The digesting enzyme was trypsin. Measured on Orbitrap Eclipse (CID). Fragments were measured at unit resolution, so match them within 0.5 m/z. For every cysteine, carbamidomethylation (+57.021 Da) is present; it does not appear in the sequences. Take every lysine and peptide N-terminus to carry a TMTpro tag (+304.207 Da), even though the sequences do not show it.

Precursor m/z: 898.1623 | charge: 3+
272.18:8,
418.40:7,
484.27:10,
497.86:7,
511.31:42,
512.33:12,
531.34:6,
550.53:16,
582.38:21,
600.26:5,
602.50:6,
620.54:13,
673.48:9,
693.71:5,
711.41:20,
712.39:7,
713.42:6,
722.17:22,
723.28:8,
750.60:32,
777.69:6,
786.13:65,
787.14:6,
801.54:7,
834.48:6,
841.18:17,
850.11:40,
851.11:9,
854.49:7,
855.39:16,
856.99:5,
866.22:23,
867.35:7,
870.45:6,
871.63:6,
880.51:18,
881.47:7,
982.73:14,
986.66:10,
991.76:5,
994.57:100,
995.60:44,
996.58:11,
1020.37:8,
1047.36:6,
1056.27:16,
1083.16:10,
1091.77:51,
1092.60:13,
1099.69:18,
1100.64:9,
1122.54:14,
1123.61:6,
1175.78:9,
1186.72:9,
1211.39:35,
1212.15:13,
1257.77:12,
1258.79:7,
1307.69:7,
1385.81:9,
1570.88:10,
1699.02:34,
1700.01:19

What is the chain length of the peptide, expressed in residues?
25 residues in total.

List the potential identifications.
1) ILAAQGQLSAQGGAQPSVEAPAAPR - confident, 99%

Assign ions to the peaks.
994.57 y10+; 786.13 b14++; 1091.77 b20++; 995.60 y10+ M+1; 511.31 y5+; 850.11 b15++; 1211.39 b23++; 1699.02 b15+; 750.60 b13++; 722.17 b12++; 582.38 y6+; 711.41 y7+; 1700.01 b15+ M+1; 1099.69 b8+; 880.51 y9-NH3+; 841.18 b15-H2O++; 550.53 b8++; 1056.27 b19++; 982.73 b18-H2O++; 1122.54 y11+; 1257.77 b10+; 512.33 y5+ M+1; 1570.88 b14+; 986.66 b7+; 1175.78 b22++; 1186.72 b9+; 1385.81 b11+; 1100.64 b8+ M+1; 673.48 b4+; 272.18 y2+; 712.39 y7+ M+1; 881.47 y9-NH3+ M+1; 418.40 b1+; 801.54 b5+; 1307.69 y14+; 1258.79 b10+ M+1; 497.86 y10++; 531.34 b2+; 602.50 b3+; 1123.61 y11+ M+1; 991.76 b18++